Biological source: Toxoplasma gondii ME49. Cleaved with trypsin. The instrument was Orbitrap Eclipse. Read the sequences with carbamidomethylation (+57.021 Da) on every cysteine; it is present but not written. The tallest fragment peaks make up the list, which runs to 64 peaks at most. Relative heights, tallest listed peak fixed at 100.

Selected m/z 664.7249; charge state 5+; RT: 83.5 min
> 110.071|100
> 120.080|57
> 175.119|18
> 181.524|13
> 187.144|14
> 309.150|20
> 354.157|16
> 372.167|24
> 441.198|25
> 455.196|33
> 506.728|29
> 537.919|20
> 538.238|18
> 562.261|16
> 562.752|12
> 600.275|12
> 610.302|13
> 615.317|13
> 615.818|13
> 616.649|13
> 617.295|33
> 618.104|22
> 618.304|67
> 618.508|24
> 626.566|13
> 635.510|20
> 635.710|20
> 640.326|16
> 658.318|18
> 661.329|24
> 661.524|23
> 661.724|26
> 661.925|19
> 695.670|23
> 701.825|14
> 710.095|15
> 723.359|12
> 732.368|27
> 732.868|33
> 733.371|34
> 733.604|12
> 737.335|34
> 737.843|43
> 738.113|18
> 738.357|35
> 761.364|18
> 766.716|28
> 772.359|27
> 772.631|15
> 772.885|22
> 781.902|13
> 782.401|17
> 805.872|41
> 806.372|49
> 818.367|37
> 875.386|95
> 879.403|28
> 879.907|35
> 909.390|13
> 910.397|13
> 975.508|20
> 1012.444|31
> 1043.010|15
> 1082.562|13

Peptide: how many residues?
30 residues in total.

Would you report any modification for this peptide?
No, there is none to report.

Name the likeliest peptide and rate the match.
  FSHLDGDHLTLLNVFHAYVQHGGGSPESER | very strong

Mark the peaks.
175.12 [y1+], 617.30 [y5+], 309.15 [y5++], 818.37 [y8+], 875.39 [y9+], 1012.44 [y10+], 506.73 [y10++], 701.83 [y13++], 737.34 [y14++], 805.87 [y15++], 879.40 [y16++], 766.72 [y21+++], 372.17 [b3+], 600.28 [b5+], 909.39 [b8+], 455.20 [b8++], 562.26 [b10++], 732.37 [b13++], 781.90 [b14++], 354.16 [b3-H2O+], 723.36 [b13-H2O++], 772.89 [b14-H2O++], 661.33 [precursor-NH3^5], 110.07 [imm. H], 120.08 [imm. F], 661.52 [precursor-NH3^5 13C], 661.72 [precursor-NH3^5 13C2], 661.93 [precursor-NH3^5 13C3], 732.87 [b13++ 13C], 733.37 [b13++ 13C2], 737.84 [y14++ 13C], 782.40 [b14++ 13C], 806.37 [y15++ 13C], 879.91 [y16++ 13C], 910.40 [b8+ 13C]

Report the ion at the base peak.
That's imm. H at m/z 110.071, in other words the immonium ion of histidine.

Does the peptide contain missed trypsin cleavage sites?
Missed cleavages: none.

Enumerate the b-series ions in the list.
b3, b5, b8, b10, b13 and b14.